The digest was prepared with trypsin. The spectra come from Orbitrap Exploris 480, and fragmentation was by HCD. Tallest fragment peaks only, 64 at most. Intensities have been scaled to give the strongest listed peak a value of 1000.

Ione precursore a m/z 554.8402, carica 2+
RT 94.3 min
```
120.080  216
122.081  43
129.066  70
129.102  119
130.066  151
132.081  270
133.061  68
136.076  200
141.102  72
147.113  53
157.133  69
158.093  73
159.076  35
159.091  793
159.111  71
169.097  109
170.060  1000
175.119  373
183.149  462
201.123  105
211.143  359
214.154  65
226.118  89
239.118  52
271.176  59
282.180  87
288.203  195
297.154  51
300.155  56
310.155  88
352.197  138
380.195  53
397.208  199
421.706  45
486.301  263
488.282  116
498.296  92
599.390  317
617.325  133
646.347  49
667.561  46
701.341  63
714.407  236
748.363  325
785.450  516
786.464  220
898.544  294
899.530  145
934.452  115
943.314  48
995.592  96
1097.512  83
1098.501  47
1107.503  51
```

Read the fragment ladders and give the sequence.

Neutral mass 1107.666 Da (precursor m/z 554.8402, 2+).

y ions read from the C-terminal end; the starting point is water plus a proton (19.018):
y1 175.119: +156.101 = R
y? 486.301: +311.182 = an unresolved gap
y? 599.390: +113.089 = L/I
y? 714.407: +115.017 = D
y? 785.450: +71.043 = A
y? 898.544: +113.094 = L/I
y? 995.592: +97.048 = P
From the last y ion to the intact peptide (MH+): 113.08 = L/I

These singly charged ions give only part of the sequence: LPLADL[311.182 Da]R. L is written for L/I.

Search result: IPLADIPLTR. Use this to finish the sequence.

PLT weighs 311.185, for the gap of 311.182.
The whole peptide comes to 1107.665 Da, against 1107.666 measured.

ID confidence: 0.99
Assigned peaks: y1-NH3+ 158.09, y1+ 175.12, a2+ 183.15, b2+ 211.14, int PLA 282.18, int LAD 300.16, int PLAD 397.21, y4+ 486.30, y9++ 498.30, y5+ 599.39, y6+ 714.41, y7+ 785.45, y8+ 898.54, y9+ 995.59